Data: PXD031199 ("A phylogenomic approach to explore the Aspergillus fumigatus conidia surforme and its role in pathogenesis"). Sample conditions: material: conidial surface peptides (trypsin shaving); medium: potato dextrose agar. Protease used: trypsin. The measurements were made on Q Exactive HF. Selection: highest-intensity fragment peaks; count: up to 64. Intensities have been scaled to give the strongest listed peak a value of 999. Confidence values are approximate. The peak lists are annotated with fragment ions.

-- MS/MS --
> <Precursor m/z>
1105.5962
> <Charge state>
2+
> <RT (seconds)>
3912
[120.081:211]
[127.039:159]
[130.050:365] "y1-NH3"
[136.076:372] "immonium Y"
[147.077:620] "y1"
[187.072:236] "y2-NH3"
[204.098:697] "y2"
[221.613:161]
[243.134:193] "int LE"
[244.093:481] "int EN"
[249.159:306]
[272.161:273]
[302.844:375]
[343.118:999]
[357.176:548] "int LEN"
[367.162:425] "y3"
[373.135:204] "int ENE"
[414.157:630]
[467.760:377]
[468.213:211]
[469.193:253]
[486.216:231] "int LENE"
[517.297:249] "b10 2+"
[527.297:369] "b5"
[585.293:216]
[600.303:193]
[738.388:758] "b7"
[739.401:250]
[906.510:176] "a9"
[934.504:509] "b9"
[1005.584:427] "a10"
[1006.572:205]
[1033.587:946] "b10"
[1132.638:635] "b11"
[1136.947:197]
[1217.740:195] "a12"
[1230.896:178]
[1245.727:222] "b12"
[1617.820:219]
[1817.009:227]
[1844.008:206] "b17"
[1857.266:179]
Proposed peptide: AAIRDPNPVVVLENELLYGQ [90%]
Bonds covered: 9 of 19 | Measured neutral mass: 2209.178 Da | Termini: one end was not made by the enzyme